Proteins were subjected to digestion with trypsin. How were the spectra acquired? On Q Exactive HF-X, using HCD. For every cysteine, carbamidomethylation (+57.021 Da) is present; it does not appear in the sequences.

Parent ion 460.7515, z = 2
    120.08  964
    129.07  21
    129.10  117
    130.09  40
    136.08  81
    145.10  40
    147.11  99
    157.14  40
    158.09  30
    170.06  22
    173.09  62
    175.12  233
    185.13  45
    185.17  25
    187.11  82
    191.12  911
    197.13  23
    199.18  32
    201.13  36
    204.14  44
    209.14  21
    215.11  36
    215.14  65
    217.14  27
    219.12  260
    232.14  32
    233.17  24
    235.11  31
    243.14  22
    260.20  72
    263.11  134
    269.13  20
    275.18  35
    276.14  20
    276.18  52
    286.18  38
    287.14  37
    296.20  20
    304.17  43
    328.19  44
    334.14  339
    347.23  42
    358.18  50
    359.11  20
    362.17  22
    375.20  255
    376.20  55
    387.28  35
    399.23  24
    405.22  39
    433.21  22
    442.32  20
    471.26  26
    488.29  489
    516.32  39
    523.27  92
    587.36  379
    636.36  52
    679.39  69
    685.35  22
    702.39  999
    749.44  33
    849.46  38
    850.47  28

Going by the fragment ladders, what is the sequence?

A precursor at m/z 460.7515 with charge 2+ means a neutral mass of 919.488 Da.

Starting from water plus a proton (19.018), the y series reads from the C-terminus:
y1 175.12: +156.10 = R
y2 304.17: +129.05 = E
y3 375.20: +71.03 = A
y4 488.29: +113.09 = L/I
y5 587.36: +99.07 = V
y6 702.39: +115.03 = D
y7 849.46: +147.07 = F
Subtracting the last y ion from MH+: 71.04 = A

b series, read from the N-terminus, beginning at a proton (1.007):
b2 219.12: +218.11 = a gap, perhaps A + F
b3 334.14: +115.02 = D
b4 433.21: +99.07 = V

We match the spectrum to AFDVLAER, calculated mass 919.476 Da. Note that the steps do not separate L from I.

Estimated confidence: confident
Peaks accounted for:
m/z 175.12: y1
m/z 304.17: y2
m/z 375.20: y3
m/z 488.29: y4
m/z 587.36: y5
m/z 702.39: y6
m/z 849.46: y7
m/z 219.12: b2
m/z 334.14: b3
m/z 433.21: b4
m/z 158.09: y1-NH3
m/z 287.14: y2-NH3
m/z 358.18: y3-NH3
m/z 471.26: y4-NH3
m/z 685.35: y6-NH3
m/z 191.12: a2
m/z 405.22: a4
m/z 157.14: LA-CO internal
m/z 185.13: LA internal
m/z 187.11: DV-CO internal
m/z 215.11: DV internal
m/z 235.11: FD-CO internal
m/z 263.11: FD internal
m/z 328.19: DVL internal
m/z 362.17: FDV internal
m/z 399.23: DVLA internal
m/z 120.08: immonium F
Apparently also in the isolation window: TALIFGGSR (2+), giving b2 173.09, b3 286.18, y4 376.20, y5 523.27, y6 636.36, y7 749.44